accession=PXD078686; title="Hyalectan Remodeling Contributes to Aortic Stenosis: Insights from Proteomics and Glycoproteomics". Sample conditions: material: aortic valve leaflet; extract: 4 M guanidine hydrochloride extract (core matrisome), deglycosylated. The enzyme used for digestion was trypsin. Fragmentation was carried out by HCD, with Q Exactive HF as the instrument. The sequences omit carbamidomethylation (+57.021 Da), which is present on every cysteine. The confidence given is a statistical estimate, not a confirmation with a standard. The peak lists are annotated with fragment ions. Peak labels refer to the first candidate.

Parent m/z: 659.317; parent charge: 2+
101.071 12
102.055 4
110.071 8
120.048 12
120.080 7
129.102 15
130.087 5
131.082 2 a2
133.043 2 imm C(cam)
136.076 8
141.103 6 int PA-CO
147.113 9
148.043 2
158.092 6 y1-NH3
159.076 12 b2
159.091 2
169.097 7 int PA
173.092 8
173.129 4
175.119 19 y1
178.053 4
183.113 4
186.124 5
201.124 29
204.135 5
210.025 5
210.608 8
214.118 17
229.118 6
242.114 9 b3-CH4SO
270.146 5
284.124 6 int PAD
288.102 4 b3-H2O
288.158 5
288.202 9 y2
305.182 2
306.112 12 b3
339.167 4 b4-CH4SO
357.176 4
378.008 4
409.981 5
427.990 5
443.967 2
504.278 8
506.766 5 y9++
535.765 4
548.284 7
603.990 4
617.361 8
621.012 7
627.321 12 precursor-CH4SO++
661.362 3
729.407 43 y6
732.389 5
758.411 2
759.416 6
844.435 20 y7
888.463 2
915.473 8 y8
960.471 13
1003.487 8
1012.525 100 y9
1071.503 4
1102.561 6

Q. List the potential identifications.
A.
1. SAM[Oxidation]PADAPLCLR - firm, 99%

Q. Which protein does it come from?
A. Fibromodulin (FMOD, Q06828), residues 358 to 369.

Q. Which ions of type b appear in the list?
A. b2 and b3.